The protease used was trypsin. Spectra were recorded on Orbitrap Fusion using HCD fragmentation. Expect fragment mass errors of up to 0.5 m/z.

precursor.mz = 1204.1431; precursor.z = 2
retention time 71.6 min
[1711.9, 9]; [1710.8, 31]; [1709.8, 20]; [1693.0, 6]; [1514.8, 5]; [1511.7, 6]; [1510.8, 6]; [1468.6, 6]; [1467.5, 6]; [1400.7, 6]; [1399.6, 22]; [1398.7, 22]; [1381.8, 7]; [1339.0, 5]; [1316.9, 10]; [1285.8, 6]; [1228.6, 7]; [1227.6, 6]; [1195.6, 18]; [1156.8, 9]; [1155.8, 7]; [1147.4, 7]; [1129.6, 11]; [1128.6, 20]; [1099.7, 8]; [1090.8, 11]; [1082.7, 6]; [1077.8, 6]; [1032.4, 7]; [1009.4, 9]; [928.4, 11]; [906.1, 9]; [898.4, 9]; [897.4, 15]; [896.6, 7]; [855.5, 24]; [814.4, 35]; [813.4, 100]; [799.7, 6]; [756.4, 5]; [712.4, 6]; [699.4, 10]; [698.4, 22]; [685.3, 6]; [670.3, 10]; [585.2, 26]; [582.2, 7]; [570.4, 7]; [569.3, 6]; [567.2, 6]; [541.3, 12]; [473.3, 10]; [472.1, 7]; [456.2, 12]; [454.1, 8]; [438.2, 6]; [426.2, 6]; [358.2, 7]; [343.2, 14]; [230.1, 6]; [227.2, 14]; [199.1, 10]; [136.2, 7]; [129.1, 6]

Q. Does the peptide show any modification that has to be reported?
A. No, nothing to report.

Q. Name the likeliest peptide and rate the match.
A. ILGGDLEPTLGNVSLDPNERIGK
Estimated confidence: almost certain

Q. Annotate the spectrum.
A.
| m/z | ion |
|---|---|
| 129.1 | y1-H2O |
| 199.1 | a2 |
| 227.2 | b2 |
| 438.2 | b5-H2O |
| 456.2 | b5 |
| 473.3 | y4 |
| 541.3 | a6 |
| 569.3 | b6 |
| 585.2 | y5-NH3 |
| 670.3 | a7 |
| 698.4 | b7 |
| 699.4 | b7 iso1 |
| 756.4 | y14^2 |
| 813.4 | y7 |
| 814.4 | y7 iso1 |
| 855.5 | y16^2 |
| 896.6 | b9 |
| 928.4 | y8 |
| 1009.4 | b10 |
| 1128.6 | y10 |
| 1129.6 | y10 iso1 |
| 1227.6 | y11 |
| 1381.8 | y13-NH3 |
| 1398.7 | y13 |
| 1399.6 | y13 iso1 |
| 1511.7 | y14 |
| 1693.0 | y16-NH3 |
| 1709.8 | y16 |